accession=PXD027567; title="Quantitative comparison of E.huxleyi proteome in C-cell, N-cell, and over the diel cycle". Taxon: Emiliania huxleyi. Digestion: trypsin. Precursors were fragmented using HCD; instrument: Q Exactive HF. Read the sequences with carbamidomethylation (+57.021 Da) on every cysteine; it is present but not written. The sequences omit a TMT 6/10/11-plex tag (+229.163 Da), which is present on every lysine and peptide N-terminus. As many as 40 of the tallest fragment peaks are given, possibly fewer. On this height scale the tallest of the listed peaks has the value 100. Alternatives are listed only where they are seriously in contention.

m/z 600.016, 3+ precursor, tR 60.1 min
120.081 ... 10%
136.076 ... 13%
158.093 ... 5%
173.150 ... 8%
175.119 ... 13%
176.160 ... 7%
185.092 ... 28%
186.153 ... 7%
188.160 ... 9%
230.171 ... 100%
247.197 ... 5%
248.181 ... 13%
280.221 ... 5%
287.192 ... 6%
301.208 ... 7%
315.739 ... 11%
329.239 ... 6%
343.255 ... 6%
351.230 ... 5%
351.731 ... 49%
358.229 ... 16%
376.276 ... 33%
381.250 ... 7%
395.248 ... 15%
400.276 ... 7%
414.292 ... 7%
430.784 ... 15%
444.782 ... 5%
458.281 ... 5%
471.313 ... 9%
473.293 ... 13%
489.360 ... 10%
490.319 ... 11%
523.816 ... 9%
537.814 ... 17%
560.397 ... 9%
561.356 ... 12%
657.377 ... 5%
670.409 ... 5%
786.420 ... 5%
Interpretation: KDSVGEYANK
Reliability: 99%
Runners-up: none found
Chemical formula: C71[13C]12H135N16[15N]3O24
Bonds covered: 8 of 9
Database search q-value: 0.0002
Precursor neutral mass: 1797.026 Da
Stretches of unproven order: K1-D2
Fragment ions: 136.076: imm. Y | 230.171: tag ion | 351.731: b2++ | 376.276: y1 | 395.248: b3++ | 444.782: b4++ | 473.293: b5++ | 490.319: y2 | 537.814: b6++ | 561.356: y3